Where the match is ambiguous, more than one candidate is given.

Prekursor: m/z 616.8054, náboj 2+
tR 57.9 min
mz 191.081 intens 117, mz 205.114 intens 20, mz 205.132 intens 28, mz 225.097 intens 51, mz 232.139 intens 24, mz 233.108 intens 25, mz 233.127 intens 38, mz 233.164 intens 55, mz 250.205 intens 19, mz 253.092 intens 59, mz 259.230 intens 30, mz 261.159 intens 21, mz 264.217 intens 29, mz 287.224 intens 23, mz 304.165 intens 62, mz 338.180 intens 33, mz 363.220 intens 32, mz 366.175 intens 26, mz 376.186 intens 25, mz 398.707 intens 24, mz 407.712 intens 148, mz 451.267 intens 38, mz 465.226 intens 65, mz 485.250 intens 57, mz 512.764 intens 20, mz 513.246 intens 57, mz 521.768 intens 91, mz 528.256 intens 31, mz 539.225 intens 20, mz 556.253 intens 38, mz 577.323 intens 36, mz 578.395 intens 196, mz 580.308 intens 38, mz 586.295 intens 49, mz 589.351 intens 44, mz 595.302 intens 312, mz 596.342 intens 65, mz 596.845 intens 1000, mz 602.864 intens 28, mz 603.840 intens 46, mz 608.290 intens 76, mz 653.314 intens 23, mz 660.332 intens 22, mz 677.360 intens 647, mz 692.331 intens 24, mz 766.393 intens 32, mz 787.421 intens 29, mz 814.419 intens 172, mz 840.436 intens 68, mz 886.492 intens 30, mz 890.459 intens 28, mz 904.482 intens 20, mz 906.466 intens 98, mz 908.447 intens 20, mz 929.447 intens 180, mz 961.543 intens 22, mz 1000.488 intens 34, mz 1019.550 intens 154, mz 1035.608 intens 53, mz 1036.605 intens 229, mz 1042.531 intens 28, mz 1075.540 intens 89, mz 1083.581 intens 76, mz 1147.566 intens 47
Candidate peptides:
* (carb)-FLDHPEIYR, 0.99
Mods: carbamylation on the N-terminus
Elemental formula: C57H81N15O16
Theoretical neutral mass: 1231.5986 Da
Mass error: -1.9 ppm
Matched intensity: 35%
Stretches of unproven order: Y8-R9
Matched peaks: b1 191.081; b2 304.165; y2 338.180; internal-LDH 366.175; y6-H2O++ 398.707; y6++ 407.712; y3 451.267; y7++ 465.226; y8-H2O++ 512.764; y8++ 521.768; a4 528.256; b4 556.253; y4 580.308; prec-NH3++ 608.290; y5-NH3 660.332; y5 677.360; y6 814.419; y7 929.447; y8 1042.531

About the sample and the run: Sample organism: Homo sapiens. Recorded for this sample: strain: BT-474; material: cultured breast cancer cells; extract: full proteome, hydrophilic strong anion exchange fractionation; fraction: 20. Protein cleavage by trypsin. Fragmentation by HCD.